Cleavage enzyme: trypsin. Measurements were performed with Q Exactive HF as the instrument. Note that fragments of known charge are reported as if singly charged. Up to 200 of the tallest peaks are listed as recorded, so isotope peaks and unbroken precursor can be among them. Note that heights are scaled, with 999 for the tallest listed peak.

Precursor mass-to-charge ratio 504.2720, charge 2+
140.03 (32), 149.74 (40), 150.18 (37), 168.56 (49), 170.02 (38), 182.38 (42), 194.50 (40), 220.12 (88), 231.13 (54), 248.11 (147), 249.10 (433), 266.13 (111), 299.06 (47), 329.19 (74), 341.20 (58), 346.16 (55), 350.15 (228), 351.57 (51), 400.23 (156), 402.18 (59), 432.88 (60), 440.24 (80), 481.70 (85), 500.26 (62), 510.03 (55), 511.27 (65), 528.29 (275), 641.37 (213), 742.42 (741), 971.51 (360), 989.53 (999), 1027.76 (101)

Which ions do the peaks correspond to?
329.19: y3 +PGR
400.23: y4 +A
528.29: y5 +Q
641.37: y6 +L
742.42: y7 +T
440.24: y8^2+ +H
266.13: b2 +QH
511.27: y5-NH3
248.11: b2-H2O
249.10: b2-NH3
350.15: b3-NH3

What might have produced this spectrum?
QHTLQAPGR
Certainty: 99%